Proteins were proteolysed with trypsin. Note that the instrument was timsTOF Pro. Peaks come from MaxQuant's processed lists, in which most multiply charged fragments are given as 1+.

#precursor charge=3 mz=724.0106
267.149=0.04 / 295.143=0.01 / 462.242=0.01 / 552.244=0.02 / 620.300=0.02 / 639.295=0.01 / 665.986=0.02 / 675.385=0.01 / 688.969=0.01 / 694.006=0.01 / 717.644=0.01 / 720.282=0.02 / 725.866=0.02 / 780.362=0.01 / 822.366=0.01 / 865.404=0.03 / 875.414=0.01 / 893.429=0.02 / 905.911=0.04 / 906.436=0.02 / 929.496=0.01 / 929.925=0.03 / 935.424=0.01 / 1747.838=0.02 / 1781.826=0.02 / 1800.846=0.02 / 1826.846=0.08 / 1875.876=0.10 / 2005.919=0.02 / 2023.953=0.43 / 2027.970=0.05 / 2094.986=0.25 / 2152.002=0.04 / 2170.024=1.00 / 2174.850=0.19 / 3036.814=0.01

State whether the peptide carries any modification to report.
Yes, as follows: hydroxyisobutyrylation on K15.

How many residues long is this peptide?
Length: 17 residues.

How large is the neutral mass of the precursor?
2169.010 Da, the result of (m/z minus 1.00728) times 3.

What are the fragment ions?
906.44: y7; 639.30: y10^2+; 1747.84: y14; 1875.88: y15; 295.14: b2; 552.24: b4; 780.36: b6; 893.43: b7; 2023.95: b15; 2094.99: b16; 865.40: y14-18^2+; 929.93: y15-17^2+; 875.41: b7-18; 2005.92: b15-18; 267.15: a2; 2170.02: prec

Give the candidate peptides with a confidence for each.
FFQEEVIPHHTEWEK(+86.04)AG
P(correct): 90%

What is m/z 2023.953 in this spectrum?
The ion observed at m/z 2023.953 is b15. It represents the first 15 residues (FFQEEVIPHHTEWEK), charge 1+.

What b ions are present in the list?
b2, b4, b6, b7, b15 and b16.

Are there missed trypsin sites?
No, none.

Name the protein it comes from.
Long-chain specific acyl-CoA dehydrogenase, mitochondrial (Acadl, P51174), residues 67 to 83.